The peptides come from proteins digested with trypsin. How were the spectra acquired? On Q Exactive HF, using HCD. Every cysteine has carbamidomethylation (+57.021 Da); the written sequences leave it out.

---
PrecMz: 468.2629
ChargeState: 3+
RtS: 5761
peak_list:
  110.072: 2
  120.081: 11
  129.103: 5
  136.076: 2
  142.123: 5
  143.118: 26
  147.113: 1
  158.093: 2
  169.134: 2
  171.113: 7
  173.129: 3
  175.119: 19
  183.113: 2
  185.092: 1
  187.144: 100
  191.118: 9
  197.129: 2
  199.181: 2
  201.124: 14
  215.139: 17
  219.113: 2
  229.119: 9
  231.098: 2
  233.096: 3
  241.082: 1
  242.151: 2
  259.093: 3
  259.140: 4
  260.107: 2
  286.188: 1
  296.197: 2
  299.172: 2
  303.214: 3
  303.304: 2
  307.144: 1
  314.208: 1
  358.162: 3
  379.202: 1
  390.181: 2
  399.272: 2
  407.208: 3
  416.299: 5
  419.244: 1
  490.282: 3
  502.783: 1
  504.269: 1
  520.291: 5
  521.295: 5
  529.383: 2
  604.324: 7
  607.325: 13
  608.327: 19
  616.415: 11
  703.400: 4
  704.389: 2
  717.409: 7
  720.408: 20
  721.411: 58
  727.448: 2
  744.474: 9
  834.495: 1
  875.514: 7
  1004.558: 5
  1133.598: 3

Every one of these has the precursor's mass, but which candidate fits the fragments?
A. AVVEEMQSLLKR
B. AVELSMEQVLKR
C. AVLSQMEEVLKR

Option A. A count of matched b and y ions gives 11 for A, 4 for B and 4 for C.

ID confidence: almost certain
Peak labels:
* 143.118 = a2
* 158.093 = y1-NH3
* 171.113 = b2
* 175.119 = y1
* 286.188 = y2-NH3
* 296.197 = int(SLL-H2O)
* 303.214 = y2
* 314.208 = int(SLL)
* 358.162 = int(VEE)
* 399.272 = y3-NH3
* 416.299 = y3
* 502.783 = y8^2+
* 529.383 = y4
* 608.327 = y10-NH3^2+
* 616.415 = y5
* 727.448 = y6-NH3
* 744.474 = y6
* 875.514 = y7
* 1004.558 = y8
* 1133.598 = y9
Likely co-fragmented peptide: TILSLMTR, 2+, precursor 467.78. Ions: b2 215.139, y3 407.208, y4 520.291, y5 607.325, y6 720.408